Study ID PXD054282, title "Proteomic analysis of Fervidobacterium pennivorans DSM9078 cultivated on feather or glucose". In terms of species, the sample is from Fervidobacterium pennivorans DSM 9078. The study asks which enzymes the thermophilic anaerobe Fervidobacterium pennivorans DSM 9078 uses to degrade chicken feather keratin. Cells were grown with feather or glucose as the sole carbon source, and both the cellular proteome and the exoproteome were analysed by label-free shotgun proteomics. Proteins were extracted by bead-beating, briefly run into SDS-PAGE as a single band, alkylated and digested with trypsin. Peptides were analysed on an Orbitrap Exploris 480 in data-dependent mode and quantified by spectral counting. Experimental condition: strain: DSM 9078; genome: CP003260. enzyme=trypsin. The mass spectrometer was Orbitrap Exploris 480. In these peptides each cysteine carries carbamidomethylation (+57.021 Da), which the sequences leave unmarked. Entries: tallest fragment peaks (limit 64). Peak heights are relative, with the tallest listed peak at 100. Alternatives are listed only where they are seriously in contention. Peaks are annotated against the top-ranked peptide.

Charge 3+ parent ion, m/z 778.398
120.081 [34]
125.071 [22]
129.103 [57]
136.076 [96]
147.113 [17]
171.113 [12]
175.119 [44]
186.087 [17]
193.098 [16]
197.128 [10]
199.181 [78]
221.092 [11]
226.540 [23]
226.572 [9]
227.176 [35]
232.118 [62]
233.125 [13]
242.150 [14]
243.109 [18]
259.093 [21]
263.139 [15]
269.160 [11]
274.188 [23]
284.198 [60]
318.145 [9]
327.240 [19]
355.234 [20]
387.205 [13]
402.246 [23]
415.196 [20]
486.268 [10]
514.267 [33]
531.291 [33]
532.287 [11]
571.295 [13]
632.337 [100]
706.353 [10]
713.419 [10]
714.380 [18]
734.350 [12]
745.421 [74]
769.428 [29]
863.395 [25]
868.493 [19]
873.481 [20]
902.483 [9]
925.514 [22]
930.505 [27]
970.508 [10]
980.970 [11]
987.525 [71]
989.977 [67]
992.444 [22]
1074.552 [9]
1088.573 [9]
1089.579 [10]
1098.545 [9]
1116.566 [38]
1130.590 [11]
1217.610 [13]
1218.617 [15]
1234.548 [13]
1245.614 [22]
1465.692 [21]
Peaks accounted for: 175.119 y1+ +R, 274.188 y2+ +V, 402.246 y3+ +Q, 531.291 y4+ +E, 632.337 y5+ +T, 745.421 y6+ +L, 873.481 y7+ +Q, 930.505 y8+ +G, 987.525 y9+ +G, 1116.566 y10+ +E, 1245.614 y11+ +E, 1465.692 y13+ +GY, 989.977 y18++, 227.176 b2+ +LI, 284.198 b3+ +G, 355.234 b4+ +A, 769.428 b8+, 868.493 b9+ +V, 925.514 b10+ +G, 1088.573 b11+ +Y, 1217.610 b12+ +E, 514.267 y4-NH3+, 1098.545 y10-H2O+, 980.970 y18-H2O++, 199.181 a2+, 327.240 a4+, 171.113 internal IG, 186.087 internal GQ, 193.098 internal GY-CO, 221.092 internal GY, 242.150 internal QL, 243.109 internal GGQ, 259.093 internal EE, 263.139 internal YV, 318.145 internal PGY, 415.196 internal PPGY, 136.076 imm. Y, 1089.579 b11+ isotope, 1218.617 b12+ isotope
Peptide candidates:
#1 LIGAPPGYVGYEEGGQLTEQVR (confident, 99%)
PTMs: none
Chemical formula: C104H161N27O34
Matched intensity: 72%
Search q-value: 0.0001
Species: Fervidobacterium pennivorans
Stretches of unproven order: P5-Y8